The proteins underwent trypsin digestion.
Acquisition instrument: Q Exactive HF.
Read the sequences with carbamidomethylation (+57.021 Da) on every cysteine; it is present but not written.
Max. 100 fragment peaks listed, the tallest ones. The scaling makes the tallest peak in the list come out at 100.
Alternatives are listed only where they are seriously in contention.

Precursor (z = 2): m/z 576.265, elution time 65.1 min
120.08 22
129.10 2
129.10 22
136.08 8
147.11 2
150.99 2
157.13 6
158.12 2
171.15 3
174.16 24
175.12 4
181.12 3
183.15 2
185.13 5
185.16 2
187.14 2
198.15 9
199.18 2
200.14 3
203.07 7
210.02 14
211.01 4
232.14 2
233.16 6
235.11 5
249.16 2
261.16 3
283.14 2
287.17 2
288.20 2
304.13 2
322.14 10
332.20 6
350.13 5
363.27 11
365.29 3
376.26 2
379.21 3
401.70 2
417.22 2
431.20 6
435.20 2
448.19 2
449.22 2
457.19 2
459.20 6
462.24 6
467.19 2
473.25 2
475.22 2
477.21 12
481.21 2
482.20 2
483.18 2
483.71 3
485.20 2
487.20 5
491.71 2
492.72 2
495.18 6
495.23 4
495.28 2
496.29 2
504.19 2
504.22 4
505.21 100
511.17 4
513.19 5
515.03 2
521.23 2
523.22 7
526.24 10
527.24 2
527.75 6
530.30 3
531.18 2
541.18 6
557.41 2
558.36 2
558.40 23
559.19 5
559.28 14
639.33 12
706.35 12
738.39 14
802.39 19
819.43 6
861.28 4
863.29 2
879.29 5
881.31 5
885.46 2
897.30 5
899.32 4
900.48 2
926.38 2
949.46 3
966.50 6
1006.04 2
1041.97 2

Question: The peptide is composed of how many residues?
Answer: Residue count: 9.

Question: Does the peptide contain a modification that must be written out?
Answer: Yes. Mods: deamidation on N2 and oxidation on M6.

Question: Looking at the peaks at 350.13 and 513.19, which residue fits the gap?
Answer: They sit 163.06 apart, and that matches tyrosine (Y) (residue mass 163.06).

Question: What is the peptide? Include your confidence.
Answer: SN(deam)FYIM(ox)FGR
P(correct): 98%

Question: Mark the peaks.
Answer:
m/z 175.12: y1
m/z 232.14: y2
m/z 379.21: y3
m/z 526.24: y4
m/z 639.33: y5
m/z 802.39: y6
m/z 401.70: y6^2
m/z 949.46: y7
m/z 203.07: b2
m/z 350.13: b3
m/z 513.19: b4
m/z 462.24: y4-64
m/z 738.39: y6-64
m/z 885.46: y7-64
m/z 495.18: b4-18
m/z 322.14: a3
m/z 485.20: a4
m/z 120.08: immonium F
m/z 136.08: immonium Y

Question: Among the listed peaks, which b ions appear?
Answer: b2, b3 and b4.

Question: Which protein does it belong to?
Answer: Crh-like protein CRH11 (CRH11, Q5AFA2), residues 85 to 93.